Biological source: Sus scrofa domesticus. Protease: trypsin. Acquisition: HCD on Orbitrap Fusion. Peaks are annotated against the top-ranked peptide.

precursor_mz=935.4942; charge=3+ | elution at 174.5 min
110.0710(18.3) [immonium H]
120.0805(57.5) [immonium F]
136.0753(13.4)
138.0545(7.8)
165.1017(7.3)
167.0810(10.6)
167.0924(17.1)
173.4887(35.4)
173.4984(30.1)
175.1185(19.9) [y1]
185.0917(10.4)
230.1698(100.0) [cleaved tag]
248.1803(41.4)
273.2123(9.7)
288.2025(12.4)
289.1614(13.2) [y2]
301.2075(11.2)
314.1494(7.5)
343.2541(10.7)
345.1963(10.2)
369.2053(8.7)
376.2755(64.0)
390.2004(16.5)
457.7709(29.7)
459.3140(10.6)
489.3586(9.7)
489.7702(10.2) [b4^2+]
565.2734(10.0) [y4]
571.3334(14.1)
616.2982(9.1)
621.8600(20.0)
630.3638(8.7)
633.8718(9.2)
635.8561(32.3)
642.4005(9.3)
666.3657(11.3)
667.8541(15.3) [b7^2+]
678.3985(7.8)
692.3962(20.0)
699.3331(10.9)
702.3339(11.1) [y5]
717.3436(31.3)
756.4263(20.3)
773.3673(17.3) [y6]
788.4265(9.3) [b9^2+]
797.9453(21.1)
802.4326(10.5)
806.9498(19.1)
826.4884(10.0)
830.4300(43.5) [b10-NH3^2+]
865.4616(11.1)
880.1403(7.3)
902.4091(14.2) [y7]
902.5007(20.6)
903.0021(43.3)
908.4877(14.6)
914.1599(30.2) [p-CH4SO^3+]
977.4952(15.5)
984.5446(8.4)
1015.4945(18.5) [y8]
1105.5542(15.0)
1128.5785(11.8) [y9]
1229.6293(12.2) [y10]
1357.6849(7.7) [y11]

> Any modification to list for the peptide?
Yes. The peptide carries the following: a TMT 6/10/11-plex tag on the N-terminus, oxidation on M1 and a TMT 6/10/11-plex tag on K3.

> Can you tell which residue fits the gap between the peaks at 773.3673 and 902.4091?
Observed difference: 129.0418. Matching residue: glutamate (E). Residue mass: 129.0426.

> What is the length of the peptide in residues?
19 residues long.

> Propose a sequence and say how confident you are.
[TMT6plex]-M[Oxidation]EK[TMT6plex]DLNELQTLIEAHFENR
Estimated confidence: 99%

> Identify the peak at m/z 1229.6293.
m/z 1229.6293 is assigned as y10, that is, the last 10 residues (TLIEAHFENR), charge 1+.